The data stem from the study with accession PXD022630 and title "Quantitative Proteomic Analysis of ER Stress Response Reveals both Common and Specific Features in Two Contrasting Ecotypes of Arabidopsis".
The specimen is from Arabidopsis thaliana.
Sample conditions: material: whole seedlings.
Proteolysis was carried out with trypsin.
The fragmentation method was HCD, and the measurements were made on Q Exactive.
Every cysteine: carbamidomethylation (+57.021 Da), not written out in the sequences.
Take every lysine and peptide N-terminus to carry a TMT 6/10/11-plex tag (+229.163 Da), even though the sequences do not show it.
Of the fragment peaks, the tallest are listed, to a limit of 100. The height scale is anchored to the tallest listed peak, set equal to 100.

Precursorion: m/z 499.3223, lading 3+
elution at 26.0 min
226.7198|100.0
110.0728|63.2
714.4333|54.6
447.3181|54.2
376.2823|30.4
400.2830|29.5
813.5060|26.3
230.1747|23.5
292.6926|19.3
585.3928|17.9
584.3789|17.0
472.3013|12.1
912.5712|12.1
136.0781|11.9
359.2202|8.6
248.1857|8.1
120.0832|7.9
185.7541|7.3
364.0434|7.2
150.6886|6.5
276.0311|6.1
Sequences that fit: {"ELLEVVHAK": "99%"}
Modifications: only the fixed ones
Formula: C63[13C]8H120N14[15N]2O18
Theoretical neutral mass: 1494.9176 Da
Bonds covered: 8 of 8
Marked peaks: 376.2823 y1; 447.3181 y2; 584.3789 y3; 292.6926 y3^2; 359.2202 b1; 472.3013 b2; 585.3928 b3; 714.4333 b4; 813.5060 b5; 912.5712 b6; 110.0728 immonium H; 230.1747 tag ion